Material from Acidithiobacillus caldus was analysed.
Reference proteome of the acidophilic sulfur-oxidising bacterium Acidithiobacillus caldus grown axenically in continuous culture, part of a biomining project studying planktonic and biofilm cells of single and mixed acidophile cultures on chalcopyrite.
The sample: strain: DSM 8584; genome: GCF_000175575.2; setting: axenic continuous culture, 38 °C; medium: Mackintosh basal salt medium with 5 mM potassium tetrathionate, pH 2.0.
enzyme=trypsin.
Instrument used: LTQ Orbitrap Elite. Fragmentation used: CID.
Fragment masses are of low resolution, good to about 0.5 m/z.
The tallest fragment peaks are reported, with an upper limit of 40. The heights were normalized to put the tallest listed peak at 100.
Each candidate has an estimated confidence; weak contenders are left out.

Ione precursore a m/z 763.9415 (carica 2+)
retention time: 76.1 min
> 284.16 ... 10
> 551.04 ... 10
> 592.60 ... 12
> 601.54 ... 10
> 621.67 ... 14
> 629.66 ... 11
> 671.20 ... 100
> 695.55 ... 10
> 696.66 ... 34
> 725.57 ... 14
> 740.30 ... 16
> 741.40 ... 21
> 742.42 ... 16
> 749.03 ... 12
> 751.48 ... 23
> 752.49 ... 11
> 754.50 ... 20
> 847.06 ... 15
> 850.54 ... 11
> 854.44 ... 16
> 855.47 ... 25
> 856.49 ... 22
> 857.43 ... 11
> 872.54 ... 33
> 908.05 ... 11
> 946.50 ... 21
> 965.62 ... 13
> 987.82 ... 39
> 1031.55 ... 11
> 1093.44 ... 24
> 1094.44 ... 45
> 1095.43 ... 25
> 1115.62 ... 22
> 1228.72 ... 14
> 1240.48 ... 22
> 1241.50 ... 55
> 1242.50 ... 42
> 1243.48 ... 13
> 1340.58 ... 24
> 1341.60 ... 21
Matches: {"GQILQDPFLNLLR": "99%"}
Modifications: none
Elemental formula: C70H115N19O19
Monoisotopic mass: 1525.8617 Da
Mass error: +4.4 ppm
Intensity explained: 26%
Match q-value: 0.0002
Protein match: RNA-binding protein Hfq (hfq, A0A1E7YTU3)
Organism: Acidithiobacillus caldus
Order not shown by the fragments: G1-Q2, P7-R13
Fragment ions:
> 284.16 ... 10 [unassigned]
> 551.04 ... 10 [unassigned]
> 592.60 ... 12 [unassigned]
> 601.54 ... 10 [unassigned]
> 621.67 ... 14 [unassigned]
> 629.66 ... 11 [unassigned]
> 671.20 ... 100 [y11(2+)]
> 695.55 ... 10 [unassigned]
> 696.66 ... 34 [unassigned]
> 725.57 ... 14 [unassigned]
> 740.30 ... 16 [unassigned]
> 741.40 ... 21 [unassigned]
> 742.42 ... 16 [unassigned]
> 749.03 ... 12 [unassigned]
> 751.48 ... 23 [unassigned]
> 752.49 ... 11 [unassigned]
> 754.50 ... 20 [unassigned]
> 847.06 ... 15 [unassigned]
> 850.54 ... 11 [unassigned]
> 854.44 ... 16 [unassigned]
> 855.47 ... 25 [y7-NH3]
> 856.49 ... 22 [unassigned]
> 857.43 ... 11 [unassigned]
> 872.54 ... 33 [y7]
> 908.05 ... 11 [unassigned]
> 946.50 ... 21 [unassigned]
> 965.62 ... 13 [unassigned]
> 987.82 ... 39 [y8]
> 1031.55 ... 11 [unassigned]
> 1093.44 ... 24 [unassigned]
> 1094.44 ... 45 [unassigned]
> 1095.43 ... 25 [unassigned]
> 1115.62 ... 22 [y9]
> 1228.72 ... 14 [y10]
> 1240.48 ... 22 [unassigned]
> 1241.50 ... 55 [unassigned]
> 1242.50 ... 42 [unassigned]
> 1243.48 ... 13 [unassigned]
> 1340.58 ... 24 [unassigned]
> 1341.60 ... 21 [unassigned]